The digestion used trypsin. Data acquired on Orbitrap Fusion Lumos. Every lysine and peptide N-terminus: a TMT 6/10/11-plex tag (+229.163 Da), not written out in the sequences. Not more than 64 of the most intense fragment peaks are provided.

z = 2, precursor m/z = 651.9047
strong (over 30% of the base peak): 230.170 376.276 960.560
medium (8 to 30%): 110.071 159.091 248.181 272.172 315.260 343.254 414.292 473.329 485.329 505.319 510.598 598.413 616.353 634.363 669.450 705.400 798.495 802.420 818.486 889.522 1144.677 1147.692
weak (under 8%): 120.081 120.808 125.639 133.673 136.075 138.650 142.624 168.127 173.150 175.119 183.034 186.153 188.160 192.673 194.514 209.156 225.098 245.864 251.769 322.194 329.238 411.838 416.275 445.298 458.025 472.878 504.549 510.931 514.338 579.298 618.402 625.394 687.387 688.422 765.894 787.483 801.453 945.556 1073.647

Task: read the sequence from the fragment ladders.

Precursor: m/z 651.9047; charge: 2+; neutral mass: 1301.795 Da.

We read the y series from the C-terminus, starting from water plus a proton (19.018):
y1 376.276: +357.258 = K(+229.16)
y2 505.319: +129.043 = E
y3 634.363: +129.044 = E
y4 705.400: +71.037 = A
y5 818.486: +113.086 = L/I
y6 889.522: +71.036 = A
y7 960.560: +71.038 = A
From the end of the y ladder to the whole peptide (MH+): 342.24 = L/I with the terminal +229.16

b series | from N-terminus | start H+ (1.007):
b1 343.254: +342.247 = L/I with the terminal +229.16
b2 414.292: +71.038 = A
b3 485.329: +71.037 = A
b4 598.413: +113.084 = L/I
b5 669.450: +71.037 = A
b6 798.495: +129.045 = E
Difference between MH+ less water and the last b ion: 486.30 = a gap (could be E + K(+229.16), in either order)

With a calculated mass of 1301.796 Da, IAALAEEK is the matched peptide. Note that the steps do not separate L from I.

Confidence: 99%
Peak assignments: y1 376.276; y2 505.319; y3 634.363; y4 705.400; y5 818.486; y6 889.522; y7 960.560; b1 343.254; b2 414.292; b3 485.329; b4 598.413; b5 669.450; b6 798.495; y3-H2O 616.353; y4-H2O 687.387; y5-NH3 801.453; a1 315.260; tag ion 230.170